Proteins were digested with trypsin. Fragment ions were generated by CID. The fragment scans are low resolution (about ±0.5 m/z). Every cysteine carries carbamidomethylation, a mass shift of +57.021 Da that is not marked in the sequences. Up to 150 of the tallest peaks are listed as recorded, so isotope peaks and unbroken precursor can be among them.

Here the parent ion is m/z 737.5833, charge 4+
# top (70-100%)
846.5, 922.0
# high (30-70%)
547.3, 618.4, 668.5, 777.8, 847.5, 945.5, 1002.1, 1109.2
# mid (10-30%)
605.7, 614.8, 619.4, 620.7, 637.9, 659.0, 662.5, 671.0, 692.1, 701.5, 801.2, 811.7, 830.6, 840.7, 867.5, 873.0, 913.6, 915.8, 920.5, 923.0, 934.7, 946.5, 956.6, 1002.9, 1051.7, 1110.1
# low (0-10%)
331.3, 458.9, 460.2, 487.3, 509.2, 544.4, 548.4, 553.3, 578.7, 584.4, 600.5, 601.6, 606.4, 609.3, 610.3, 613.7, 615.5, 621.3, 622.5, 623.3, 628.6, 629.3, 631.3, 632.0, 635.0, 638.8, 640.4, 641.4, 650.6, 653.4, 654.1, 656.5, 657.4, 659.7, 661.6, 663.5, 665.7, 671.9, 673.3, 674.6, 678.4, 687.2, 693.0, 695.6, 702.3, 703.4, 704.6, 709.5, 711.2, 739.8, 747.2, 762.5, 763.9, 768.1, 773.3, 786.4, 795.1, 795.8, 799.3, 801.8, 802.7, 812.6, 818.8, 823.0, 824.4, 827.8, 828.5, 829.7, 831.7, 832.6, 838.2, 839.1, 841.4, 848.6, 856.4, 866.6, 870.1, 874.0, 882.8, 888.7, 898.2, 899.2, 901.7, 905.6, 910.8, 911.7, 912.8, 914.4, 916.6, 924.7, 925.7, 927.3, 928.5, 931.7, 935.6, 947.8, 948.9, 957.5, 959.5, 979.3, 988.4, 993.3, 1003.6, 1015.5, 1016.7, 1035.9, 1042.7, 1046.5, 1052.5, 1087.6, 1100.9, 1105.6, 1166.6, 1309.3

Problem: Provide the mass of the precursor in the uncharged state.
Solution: By the relation M = (m/z − 1.00728) × 4, M is 2946.304 Da.

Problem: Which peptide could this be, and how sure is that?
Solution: KNHEMFEGNDKYEGYCVDLASEIAK (99%)

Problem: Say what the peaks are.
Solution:
| m/z | ion |
|---|---|
| 331.3 | y3 |
| 460.2 | y4 |
| 547.3 | y5 |
| 618.4 | y6 |
| 846.5 | y8 |
| 945.5 | y9 |
| 1105.6 | y10 |
| 621.3 | y16+++ |
| 659.0 | y17+++ |
| 509.2 | b4 |
| 640.4 | b5 |
| 544.4 | b9++ |
| 811.7 | b13++ |
| 840.7 | b14++ |
| 922.0 | b15++ |
| 1002.1 | b16++ |
| 668.5 | b16+++ |
| 1051.7 | b17++ |
| 701.5 | b17+++ |
| 1109.2 | b18++ |
| 777.8 | b19+++ |
| 934.7 | b24+++ or y24-H2O+++ |
| 548.4 | y5 13C |
| 619.4 | y6 13C |
| 847.5 | y8 13C |
| 946.5 | y9 13C |

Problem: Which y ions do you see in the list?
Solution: y3, y4, y5, y6, y8, y9, y10, y16 and y17.

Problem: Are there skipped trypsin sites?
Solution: 2 missed, following K1 and K11.

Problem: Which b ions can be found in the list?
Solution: b4, b5, b9, b13, b14, b15, b16, b17, b18 and b19.